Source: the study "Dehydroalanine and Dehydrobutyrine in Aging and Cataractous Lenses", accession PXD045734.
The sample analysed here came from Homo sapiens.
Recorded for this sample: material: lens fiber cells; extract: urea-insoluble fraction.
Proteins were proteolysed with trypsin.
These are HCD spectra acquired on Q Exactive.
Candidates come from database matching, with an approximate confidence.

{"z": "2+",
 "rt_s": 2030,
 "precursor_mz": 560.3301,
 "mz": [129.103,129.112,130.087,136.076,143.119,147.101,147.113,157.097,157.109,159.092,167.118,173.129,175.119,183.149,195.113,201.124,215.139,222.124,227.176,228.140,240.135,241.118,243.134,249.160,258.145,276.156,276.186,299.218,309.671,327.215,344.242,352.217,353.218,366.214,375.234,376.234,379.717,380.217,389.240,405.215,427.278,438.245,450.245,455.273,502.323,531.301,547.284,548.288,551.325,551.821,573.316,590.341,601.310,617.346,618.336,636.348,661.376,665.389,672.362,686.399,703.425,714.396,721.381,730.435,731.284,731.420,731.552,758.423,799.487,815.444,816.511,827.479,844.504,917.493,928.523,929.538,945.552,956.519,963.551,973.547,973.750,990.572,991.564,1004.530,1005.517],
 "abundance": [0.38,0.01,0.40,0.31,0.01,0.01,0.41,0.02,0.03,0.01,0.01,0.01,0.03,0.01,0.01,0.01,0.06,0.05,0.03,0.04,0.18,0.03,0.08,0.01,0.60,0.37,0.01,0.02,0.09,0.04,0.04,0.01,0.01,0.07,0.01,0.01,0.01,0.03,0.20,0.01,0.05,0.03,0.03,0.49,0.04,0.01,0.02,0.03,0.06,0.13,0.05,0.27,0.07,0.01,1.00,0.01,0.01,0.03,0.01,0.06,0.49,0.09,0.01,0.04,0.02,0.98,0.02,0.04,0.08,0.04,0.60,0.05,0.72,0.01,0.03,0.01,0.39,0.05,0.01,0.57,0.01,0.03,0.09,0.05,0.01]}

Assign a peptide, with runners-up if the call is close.
RGLQYLLEK
P(correct): 99%

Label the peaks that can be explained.
b_5: 618.336
b_6: 731.420
b_7: 844.504
a_7: 816.511
y_2-H2O: 258.145
b_8: 973.547
a_6: 703.425
b_4: 455.273
y_1: 147.113
y_1-NH3: 130.087
a_8: 945.552
y_1-H2O: 129.103
y_2: 276.156
Y immonium: 136.076
a_5: 590.341
y_3: 389.240
precursor-NH3++: 551.821
b_6-NH3: 714.396
b_5++: 309.671
internal LE: 243.134
b_5-NH3: 601.310
b_6++: 366.214
precursor-H2O++: 551.325
internal LE-CO: 215.139
a_4: 427.278
b_8-NH3: 956.519
b_7-NH3: 827.479
y_4: 502.323
b_3: 327.215
b_4++: 228.140
b_4-NH3: 438.245
y_5: 665.389
internal LL: 227.176
a_3: 299.218
y_8: 963.551
internal LQY: 405.215
a_1: 129.112

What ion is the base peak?
It is b_5 at m/z 618.336: the first 5 residues (RGLQY), charge 1+.

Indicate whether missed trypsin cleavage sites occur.
Yes; the enzyme missed 1, after R1.